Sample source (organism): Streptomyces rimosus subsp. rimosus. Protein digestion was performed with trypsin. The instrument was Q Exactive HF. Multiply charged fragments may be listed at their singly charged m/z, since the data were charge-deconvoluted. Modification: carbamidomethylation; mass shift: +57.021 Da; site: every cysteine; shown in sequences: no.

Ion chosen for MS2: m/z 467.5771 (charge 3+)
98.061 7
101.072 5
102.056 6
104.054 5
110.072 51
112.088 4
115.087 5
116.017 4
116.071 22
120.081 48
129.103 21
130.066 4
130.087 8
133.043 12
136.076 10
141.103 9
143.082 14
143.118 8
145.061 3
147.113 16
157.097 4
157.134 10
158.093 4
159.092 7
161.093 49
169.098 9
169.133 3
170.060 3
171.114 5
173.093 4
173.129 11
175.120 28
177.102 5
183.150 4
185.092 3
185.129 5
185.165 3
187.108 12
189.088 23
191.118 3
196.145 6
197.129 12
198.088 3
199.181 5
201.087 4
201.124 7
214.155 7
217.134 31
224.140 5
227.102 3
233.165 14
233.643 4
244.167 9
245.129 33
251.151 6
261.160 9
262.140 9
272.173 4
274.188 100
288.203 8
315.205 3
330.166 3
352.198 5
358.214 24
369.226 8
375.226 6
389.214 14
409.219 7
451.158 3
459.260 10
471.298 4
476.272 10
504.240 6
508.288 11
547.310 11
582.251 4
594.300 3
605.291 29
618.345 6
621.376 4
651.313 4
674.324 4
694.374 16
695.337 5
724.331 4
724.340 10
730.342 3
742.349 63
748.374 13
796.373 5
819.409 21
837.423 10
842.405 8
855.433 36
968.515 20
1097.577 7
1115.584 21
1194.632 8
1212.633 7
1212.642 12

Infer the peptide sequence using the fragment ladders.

The precursor at m/z 467.5771, charge 3+, has a neutral mass of 1399.709 Da.

y series, read from the C-terminus, starting from water plus a proton (19.018):
y1 175.120: +156.102 = R
y2 274.188: +99.068 = V
y3 389.214: +115.026 = D
y4 504.240: +115.026 = D
y5 605.291: +101.051 = T
y6 742.349: +137.058 = H
y7 855.433: +113.084 = L/I
y8 968.515: +113.082 = L/I
y9 1115.584: +147.069 = F
y10 1212.633: +97.049 = P
Between the last y ion and the whole peptide (MH+): 188.08 = a gap consistent with S + T

These steps get as far as (188.08 Da)PFLLHTDDVR, leaving the gaps open. Mass does not tell L from I, so L stands for either.

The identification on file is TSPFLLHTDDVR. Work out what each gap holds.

188.08: TS, 188.080 by calculation
Its calculated mass is 1399.710 Da, and the precursor gives 1399.709.

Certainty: 0.99
Peak labels: 175.120: y1, 274.188: y2, 389.214: y3, 504.240: y4, 605.291: y5, 742.349: y6, 855.433: y7, 968.515: y8, 1115.584: y9, 1212.633: y10, 189.088: b2, 158.093: y1-NH3, 724.340: y6-H2O, 837.423: y7-H2O, 1097.577: y9-H2O, 1194.632: y10-H2O, 161.093: a2, 157.097: int SP-CO, 185.092: int SP, 217.134: int PF-CO, 233.165: int FL-CO, 245.129: int PF, 251.151: int LH, 261.160: int FL, 352.198: int LHT, 358.214: int PFL, 471.298: int PFLL, 110.072: imm H, 112.088: imm R-NH3, 120.081: imm F